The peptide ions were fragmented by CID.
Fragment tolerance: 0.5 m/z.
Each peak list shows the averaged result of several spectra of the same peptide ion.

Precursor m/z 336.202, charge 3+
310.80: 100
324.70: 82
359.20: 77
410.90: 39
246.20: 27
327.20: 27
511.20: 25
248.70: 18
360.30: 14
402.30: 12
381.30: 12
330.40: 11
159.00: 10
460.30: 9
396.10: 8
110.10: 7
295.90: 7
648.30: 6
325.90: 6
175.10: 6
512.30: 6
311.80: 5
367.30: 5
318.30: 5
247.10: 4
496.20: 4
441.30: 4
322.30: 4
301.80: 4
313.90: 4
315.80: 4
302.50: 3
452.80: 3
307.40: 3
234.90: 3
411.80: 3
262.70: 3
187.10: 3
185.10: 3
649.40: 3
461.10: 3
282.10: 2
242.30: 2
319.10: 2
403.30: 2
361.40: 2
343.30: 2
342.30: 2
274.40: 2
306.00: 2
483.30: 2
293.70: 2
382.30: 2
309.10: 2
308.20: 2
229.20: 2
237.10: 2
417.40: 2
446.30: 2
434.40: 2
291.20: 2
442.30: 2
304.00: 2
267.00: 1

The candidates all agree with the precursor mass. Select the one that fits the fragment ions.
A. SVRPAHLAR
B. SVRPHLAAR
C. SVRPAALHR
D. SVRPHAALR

A fits best. The number of matched b and y ions is 13 for A, 8 for B, 10 for C and 9 for D.

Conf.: high, 99%
Interpreted peaks: 110.10 Imm-H | 159.00 a(2)+ | 175.10 y(1)+ | 187.10 b(2)+ | 246.20 y(2)+ | 248.70 y(4)++ | 324.70 b(6)++ | 330.40 p-H2O+++ | 343.30 b(3)+ | 359.20 y(3)+ | 360.30 y(3)+ isotope | 381.30 b(7)++ | 410.90 y(7)++ | 460.30 y(8)++ | 496.20 y(4)+ | 511.20 b(5)+ | 512.30 b(5)+ isotope | 648.30 b(6)+ | 649.40 b(6)+ isotope